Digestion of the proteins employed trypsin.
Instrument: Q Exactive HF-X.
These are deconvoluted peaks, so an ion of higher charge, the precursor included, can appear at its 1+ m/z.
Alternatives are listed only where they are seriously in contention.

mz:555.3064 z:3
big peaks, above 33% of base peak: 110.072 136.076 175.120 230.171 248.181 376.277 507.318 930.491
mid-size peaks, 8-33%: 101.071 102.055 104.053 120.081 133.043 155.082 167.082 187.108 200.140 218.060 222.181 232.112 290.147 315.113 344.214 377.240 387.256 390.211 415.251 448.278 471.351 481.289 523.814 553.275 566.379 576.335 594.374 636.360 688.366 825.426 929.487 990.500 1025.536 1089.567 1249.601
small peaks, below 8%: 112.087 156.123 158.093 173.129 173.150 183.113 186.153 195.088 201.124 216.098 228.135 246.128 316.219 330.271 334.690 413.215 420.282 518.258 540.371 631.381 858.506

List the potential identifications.
RPLNIYGDVEMK(tmt) [high]

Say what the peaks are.
230.17	cleaved tag
376.28	y1
136.08	imm Y
507.32	y2
175.12	b3-H2O++
636.36	y3
566.38	a5
594.37	b5
104.05	imm M
481.29	b4
929.49	b8
102.06	imm E
112.09	imm R-NH3

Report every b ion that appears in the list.
b4, b5 and b8.

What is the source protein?
Bromodomain-containing protein 1 (BRD1, O95696), residues 396 to 407.